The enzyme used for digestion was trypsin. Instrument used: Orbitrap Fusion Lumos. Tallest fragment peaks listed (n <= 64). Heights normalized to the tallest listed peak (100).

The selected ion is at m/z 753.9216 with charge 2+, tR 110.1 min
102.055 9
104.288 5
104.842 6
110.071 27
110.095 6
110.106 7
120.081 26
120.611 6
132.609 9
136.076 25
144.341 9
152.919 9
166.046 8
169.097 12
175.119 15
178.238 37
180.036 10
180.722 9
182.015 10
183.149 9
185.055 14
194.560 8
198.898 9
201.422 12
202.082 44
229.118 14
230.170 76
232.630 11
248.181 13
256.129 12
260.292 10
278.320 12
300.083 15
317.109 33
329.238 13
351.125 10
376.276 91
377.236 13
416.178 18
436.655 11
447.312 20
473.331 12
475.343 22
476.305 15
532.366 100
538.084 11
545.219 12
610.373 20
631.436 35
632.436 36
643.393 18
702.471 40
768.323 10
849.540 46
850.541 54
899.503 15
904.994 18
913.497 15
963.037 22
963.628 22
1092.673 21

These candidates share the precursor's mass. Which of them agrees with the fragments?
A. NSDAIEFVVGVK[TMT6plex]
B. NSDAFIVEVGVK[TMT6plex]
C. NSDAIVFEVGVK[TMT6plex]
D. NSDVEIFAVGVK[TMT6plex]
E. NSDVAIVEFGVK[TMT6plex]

Answer D: NSDVEIFAVGVK[TMT6plex].

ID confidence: 0.99
Interpreted peaks: y3 532.366; y1 376.276; whole tag 230.170; y6 849.540; b2 202.082; y5 702.471; y4 631.436; b3 317.109; immonium F 120.081; y2 475.343; b4 416.178; b3-NH3 300.083; b2-NH3 185.055; b5 545.219; immonium E 102.055